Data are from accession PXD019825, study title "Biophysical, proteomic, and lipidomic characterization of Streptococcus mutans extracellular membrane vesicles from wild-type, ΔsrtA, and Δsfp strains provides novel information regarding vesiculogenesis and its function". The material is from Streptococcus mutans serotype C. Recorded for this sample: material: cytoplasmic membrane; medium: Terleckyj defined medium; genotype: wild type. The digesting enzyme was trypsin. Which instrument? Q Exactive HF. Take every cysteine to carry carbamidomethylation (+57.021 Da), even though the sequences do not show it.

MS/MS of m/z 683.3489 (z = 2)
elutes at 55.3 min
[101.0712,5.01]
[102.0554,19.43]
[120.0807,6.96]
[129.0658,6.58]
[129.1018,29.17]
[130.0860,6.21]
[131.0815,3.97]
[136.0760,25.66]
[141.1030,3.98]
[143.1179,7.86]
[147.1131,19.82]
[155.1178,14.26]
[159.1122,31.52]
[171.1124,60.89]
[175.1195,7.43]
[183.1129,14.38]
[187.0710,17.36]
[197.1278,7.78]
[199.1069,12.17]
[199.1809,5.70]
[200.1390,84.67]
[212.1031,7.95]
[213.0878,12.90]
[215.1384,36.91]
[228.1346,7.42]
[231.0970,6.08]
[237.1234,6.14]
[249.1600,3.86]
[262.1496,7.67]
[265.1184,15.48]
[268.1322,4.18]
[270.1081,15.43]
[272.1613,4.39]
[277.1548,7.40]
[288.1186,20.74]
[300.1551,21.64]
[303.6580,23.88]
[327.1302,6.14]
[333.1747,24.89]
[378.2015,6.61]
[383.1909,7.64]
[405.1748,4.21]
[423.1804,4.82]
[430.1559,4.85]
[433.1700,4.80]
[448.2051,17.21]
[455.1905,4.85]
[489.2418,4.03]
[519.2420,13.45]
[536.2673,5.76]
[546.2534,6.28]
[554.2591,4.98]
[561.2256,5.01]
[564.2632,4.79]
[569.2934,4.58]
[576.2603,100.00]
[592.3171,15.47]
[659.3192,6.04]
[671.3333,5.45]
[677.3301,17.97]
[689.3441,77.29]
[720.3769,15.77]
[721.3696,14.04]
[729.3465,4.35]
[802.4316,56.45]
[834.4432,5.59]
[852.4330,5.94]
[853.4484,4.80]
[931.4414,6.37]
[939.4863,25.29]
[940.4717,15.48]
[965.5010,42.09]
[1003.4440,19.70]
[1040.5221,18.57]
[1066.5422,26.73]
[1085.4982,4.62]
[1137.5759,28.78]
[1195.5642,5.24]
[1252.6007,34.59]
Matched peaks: 147.1131: y1, 333.1747: y3, 448.2051: y4, 519.2420: y5, 576.2603: y6, 689.3441: y7, 802.4316: y8, 965.5010: y9, 1066.5422: y10, 1195.5642: y11, 1252.6007: y12, 171.1124: b2, 300.1551: b3, 564.2632: b5, 129.1018: y1-H2O, 130.0860: y1-NH3, 671.3333: y7-H2O, 383.1909: b4-H2O, 546.2534: b5-H2O, 143.1179: a2, 272.1613: a3, 536.2673: a5, 101.0712: int. GA-CO, 129.0658: int. GA, 187.0710: int. GE, 213.0878: int. ET-H2O, 231.0970: int. ET, 237.1234: int. TY-CO, 249.1600: int. YL-CO, 265.1184: int. TY, 270.1081: int. GET-H2O, 277.1548: int. YL, 288.1186: int. GET, 378.2015: int. TYL, 102.0554: imm E, 136.0760: imm Y
Shortlist:
- IGETYLIGADGEK | 0.99
Bond coverage: 11 of 12; Protein match: dTDP-glucose 4,6-dehydratase (rmlB, P95780); Taxon: Streptococcus mutans; Observed mass: 1364.683 Da; Order taken from the database: G11-E12